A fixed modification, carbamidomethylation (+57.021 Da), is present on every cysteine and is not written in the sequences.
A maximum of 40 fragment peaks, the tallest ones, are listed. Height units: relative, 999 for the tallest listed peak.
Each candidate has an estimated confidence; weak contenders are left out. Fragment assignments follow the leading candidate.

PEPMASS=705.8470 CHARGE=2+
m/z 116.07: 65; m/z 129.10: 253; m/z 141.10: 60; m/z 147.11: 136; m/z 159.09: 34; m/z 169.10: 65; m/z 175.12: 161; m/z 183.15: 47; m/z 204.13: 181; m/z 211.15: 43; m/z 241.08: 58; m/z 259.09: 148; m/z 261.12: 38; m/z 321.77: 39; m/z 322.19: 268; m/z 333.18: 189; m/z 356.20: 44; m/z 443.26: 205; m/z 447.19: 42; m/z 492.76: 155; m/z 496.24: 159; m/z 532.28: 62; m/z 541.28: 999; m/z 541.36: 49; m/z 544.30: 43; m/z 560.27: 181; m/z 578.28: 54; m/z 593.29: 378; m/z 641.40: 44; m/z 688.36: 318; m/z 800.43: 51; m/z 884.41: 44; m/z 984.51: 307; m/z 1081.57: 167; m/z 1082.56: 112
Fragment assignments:
y1+ 147.11
y2+ 204.13
y5+ 443.26
y6+ 544.30
y9+ 800.43
y11+ 984.51
y11++ 492.76
y12+ 1081.57
y12++ 541.28
b2+ 259.09
y1-H2O+ 129.10
y12-H2O++ 532.28
b2-H2O+ 241.08
internal AP-CO 141.10
internal AP 169.10
Candidate: EEAPPSGAQTPAAGK
ID confidence: very high
Mods: none
Formula: C59H95N17O23
Mass error: +0.5 ppm
Backbone bonds with an ion: 8 of 14
Protein: Lipoprotein, BMP family (MXAN_5711, Q1D0H4)
Position in protein: 22-36
Organism: Myxococcus xanthus
Stretches of unproven order: P5-S6, G7-Q9, P11-A13

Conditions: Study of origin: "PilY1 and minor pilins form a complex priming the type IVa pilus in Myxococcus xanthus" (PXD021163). Species sampled: Myxococcus xanthus DK 1622. Sample conditions: strain: DK1622 derivative. The proteins underwent trypsin digestion. The experiment used Q Exactive as its mass spectrometer.